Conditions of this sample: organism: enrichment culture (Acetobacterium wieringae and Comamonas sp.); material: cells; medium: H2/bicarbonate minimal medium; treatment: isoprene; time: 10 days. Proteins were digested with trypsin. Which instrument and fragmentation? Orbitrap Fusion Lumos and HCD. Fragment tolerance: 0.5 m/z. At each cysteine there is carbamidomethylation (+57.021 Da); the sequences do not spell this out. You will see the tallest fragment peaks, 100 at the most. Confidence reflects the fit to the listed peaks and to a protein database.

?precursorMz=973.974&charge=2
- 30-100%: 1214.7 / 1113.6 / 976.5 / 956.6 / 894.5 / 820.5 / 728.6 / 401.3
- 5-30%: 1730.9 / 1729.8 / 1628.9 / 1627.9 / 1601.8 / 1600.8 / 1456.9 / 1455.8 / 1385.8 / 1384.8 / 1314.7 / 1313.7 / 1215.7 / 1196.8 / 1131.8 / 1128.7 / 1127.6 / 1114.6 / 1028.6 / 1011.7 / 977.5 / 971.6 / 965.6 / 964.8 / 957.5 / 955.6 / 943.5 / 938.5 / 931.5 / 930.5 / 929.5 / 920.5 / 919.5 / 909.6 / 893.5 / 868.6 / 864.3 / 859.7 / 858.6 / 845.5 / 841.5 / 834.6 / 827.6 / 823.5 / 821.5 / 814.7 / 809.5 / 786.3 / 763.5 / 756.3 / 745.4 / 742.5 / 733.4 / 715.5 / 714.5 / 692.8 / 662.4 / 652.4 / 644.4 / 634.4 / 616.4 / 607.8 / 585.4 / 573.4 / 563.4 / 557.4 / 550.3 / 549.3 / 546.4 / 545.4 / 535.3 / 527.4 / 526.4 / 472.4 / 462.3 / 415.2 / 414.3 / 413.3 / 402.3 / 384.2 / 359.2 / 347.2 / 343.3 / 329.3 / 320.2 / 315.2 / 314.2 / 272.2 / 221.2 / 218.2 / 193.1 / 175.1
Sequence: GYVGDAAVTHGVGTISDEAK (secure, 99%)
PTMs: none; Matched intensity: 58%; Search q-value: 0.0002
Annotation:
* 193.1 = a_2
* 218.2 = y_2
* 221.2 = b_2
* 320.2 = b_3
* 329.3 = y_3-H2O
* 347.2 = y_3
* 359.2 = b_4-H2O
* 462.3 = y_4
* 535.3 = a_6
* 545.4 = b_6-H2O
* 549.3 = y_5
* 550.3 = y_5 M+1
* 557.4 = y_11++
* 563.4 = b_6
* 616.4 = b_7-H2O
* 634.4 = b_7
* 644.4 = y_6-H2O
* 662.4 = y_6
* 692.8 = y_14++
* 728.6 = y_15++
* 733.4 = b_8
* 745.4 = y_7-H2O
* 763.5 = y_7
* 814.7 = y_17++
* 820.5 = y_8
* 821.5 = y_8 M+1
* 834.6 = b_9
* 864.3 = y_18++
* 919.5 = y_9
* 920.5 = y_9 M+1
* 943.5 = a_10
* 971.6 = b_10
* 976.5 = y_10
* 977.5 = y_10 M+1
* 1028.6 = b_11
* 1113.6 = y_11
* 1114.6 = y_11 M+1
* 1127.6 = b_12
* 1128.7 = b_12 M+1
* 1214.7 = y_12
* 1215.7 = y_12 M+1
* 1313.7 = y_13
* 1314.7 = y_13 M+1
* 1384.8 = y_14
* 1385.8 = y_14 M+1
* 1455.8 = y_15
* 1456.9 = y_15 M+1
* 1600.8 = b_17
* 1601.8 = b_17 M+1
* 1627.9 = y_17
* 1628.9 = y_17 M+1
* 1729.8 = b_18
* 1730.9 = b_18 M+1